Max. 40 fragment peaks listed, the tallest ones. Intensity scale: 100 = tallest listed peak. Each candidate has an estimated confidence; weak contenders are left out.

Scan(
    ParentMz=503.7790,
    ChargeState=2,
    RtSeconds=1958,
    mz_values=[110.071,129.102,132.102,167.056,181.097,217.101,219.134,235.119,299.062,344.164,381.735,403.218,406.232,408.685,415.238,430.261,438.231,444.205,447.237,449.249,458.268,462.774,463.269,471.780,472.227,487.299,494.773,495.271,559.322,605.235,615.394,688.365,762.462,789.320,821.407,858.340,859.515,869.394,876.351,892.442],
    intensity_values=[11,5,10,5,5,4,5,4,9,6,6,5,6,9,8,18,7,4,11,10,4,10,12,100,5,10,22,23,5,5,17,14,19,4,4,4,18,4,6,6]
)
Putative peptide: M[+15.9949]PFKRQAL
Probability: 99%
Formula: C45H75N13O11S
Precursor error: +0.5 ppm
Share of listed intensity explained: 59%
Bonds covered: 5 of 7
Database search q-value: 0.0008
Precursor neutral mass: 1005.543 Da
Order not fixed by the main ion series: R5-A7
Labelled peaks: y1 (132.102), y4 (487.299), y5 (615.394), y6 (762.462), y6 2+ (381.735), y7 (859.515), y7 2+ (430.261), b7 2+ (438.231), b2-CH4SO (181.097), a2 (217.101), precursor-CH4SO 2+ (471.780), precursor-H2O 2+ (494.773), precursor-H2O 2+ isotope (495.271)
Likely also present: DGM[+15.9949]ERPSSL/2 at m/z 504.23, with y2 (219.134), y4 (403.218), y5 (559.322), b5 (605.235), y6 (688.365), b7 (789.320), b8 (876.351)

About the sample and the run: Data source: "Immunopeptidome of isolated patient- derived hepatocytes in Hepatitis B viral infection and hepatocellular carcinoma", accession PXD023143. This sample is of Homo sapiens origin. Conditions of this sample: extract: HLA-I bound peptides (immunoprecipitation). Take into account that no protease digestion was applied to these peptides. MS2 spectra: HCD, acquired on Orbitrap Fusion Lumos.